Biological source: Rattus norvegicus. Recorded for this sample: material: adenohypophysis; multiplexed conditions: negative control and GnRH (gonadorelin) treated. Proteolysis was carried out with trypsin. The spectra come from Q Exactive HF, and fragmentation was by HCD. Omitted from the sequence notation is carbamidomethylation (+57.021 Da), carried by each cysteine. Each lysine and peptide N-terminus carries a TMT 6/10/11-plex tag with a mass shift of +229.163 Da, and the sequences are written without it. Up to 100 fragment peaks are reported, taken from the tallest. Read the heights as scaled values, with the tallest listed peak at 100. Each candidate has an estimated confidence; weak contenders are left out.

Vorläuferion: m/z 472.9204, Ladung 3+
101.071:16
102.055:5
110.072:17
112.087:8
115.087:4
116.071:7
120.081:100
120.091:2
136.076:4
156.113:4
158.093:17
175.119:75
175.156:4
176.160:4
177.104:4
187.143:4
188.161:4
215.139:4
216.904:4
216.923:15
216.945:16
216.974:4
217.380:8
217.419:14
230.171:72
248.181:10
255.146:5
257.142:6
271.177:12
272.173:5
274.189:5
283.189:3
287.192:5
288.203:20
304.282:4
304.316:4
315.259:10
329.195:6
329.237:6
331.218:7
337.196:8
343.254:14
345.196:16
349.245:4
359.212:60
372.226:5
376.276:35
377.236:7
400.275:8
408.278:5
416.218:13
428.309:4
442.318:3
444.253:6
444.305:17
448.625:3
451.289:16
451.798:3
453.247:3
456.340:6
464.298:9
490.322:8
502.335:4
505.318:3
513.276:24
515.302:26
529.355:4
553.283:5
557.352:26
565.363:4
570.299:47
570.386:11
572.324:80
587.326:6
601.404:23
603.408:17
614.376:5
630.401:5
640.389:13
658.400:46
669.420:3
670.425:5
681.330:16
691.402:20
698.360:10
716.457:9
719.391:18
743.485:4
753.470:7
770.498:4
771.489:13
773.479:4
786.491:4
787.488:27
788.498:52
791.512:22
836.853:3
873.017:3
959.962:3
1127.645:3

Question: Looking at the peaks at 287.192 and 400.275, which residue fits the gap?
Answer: The match is leucine or isoleucine (L/I): gap 113.083, residue mass 113.084.

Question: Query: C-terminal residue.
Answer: Residue: arginine (R).

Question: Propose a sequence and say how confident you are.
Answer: GLDGFQGPSGPR
Certainty: very high

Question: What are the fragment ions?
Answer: 120.081 is imm F, 572.324 is b4, 175.119 is y1, 230.171 is cleaved tag, 570.299 is y6, 515.302 is b3, 513.276 is y5, 691.402 is a5, 719.391 is b5, 158.093 is y1-NH3, 101.071 is imm Q, 681.330 is y7-NH3, 416.218 is y4, 698.360 is y7, 112.087 is imm R-NH3, 400.275 is b2, 329.195 is y3, 257.142 is y5++, 272.173 is y2, 255.146 is y2-NH3, 287.192 is b1

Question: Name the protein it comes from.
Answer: Collagen type IV alpha 2 chain (Col4a2, F1M6Q3), residues 321 to 332.